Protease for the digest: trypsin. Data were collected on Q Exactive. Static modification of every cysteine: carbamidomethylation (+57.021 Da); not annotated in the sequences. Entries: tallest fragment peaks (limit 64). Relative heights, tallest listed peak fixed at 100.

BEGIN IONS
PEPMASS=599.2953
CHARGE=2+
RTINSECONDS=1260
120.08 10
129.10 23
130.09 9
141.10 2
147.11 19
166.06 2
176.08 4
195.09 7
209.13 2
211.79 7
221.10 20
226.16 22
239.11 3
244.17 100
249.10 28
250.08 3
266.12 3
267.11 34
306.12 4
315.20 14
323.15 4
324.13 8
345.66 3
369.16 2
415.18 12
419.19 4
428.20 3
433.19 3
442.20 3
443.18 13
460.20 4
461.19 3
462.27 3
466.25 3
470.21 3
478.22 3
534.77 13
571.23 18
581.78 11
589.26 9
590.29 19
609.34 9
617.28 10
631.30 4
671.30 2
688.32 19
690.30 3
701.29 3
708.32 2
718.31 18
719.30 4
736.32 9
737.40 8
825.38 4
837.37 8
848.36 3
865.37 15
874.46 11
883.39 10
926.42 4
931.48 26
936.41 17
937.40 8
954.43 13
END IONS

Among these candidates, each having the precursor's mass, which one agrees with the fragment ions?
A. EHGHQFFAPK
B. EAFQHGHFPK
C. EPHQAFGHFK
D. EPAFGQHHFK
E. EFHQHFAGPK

A, peptide EHGHQFFAPK. How many b and y ions does each candidate match? 17 for A, 4 for B, 2 for C, 2 for D and 4 for E.

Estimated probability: 0.99
Peak annotations:
ion	m/z
y1	147.11
y2	244.17
y3	315.20
y4	462.27
y5	609.34
y6	737.40
y7	874.46
y8	931.48
y8++	466.25
y9++	534.77
b2	267.11
b3	324.13
b4	461.19
b6	736.32
b7	883.39
b7++	442.20
b8	954.43
y1-H2O	129.10
y1-NH3	130.09
y2-H2O	226.16
b2-H2O	249.10
b3-H2O	306.12
b4-H2O	443.18
b5-H2O	571.23
b6-H2O	718.31
b7-H2O	865.37
b7-H2O++	433.19
b8-H2O	936.41
b8-NH3	937.40
a2	239.11
a6	708.32
parent-H2O++	590.29
int(HG)	195.09
int(HQ)	266.12
int(GHQ)	323.15
int(HGHQ)	460.20
int(GHQF)	470.21
immonium F	120.08